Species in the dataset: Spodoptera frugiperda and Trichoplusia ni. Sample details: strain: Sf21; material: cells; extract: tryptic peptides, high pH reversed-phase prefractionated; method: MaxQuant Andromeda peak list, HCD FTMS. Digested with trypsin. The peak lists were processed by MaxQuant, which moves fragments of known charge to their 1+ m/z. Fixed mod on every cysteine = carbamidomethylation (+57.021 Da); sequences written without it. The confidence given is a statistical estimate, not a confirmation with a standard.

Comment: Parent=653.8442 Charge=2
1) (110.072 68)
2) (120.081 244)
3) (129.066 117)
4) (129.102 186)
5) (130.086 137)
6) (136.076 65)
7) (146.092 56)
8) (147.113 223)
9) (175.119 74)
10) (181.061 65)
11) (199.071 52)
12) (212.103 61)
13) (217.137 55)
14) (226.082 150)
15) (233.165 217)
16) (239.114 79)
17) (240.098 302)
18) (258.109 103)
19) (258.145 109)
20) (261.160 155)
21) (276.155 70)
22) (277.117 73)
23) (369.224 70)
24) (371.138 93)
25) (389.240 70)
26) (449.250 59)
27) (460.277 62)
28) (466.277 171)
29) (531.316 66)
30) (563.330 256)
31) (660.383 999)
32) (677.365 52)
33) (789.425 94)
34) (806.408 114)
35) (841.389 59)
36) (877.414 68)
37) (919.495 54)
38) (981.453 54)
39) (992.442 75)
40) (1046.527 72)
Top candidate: LFEQEPPPPPR (prob. 99%)
Monoisotopic mass: 1305.6717 Da | Mass error: +1.6 ppm | Backbone bonds with an ion: 7 of 10 | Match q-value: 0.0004 | Measured neutral mass: 1305.674 Da | Peptide ends: one end was not made by the enzyme | Order not fixed by the main ion series: L1-F2, E3-Q4
Fragment annotation:
| m/z | ion |
|---|---|
| 660.383 | y6 |
| 240.098 | int(EQ-18) |
| 563.330 | y5 |
| 120.081 | immonium F |
| 233.165 | a2 |
| 466.277 | y4 |
| 261.160 | b2 |
| 258.109 | int(EQ) |
| 789.425 | y7 |
| 175.119 | y1 |
| 277.117 | int(FE) |
| 1046.527 | y9 |
| 369.224 | y3 |
| 449.250 | y4-17 |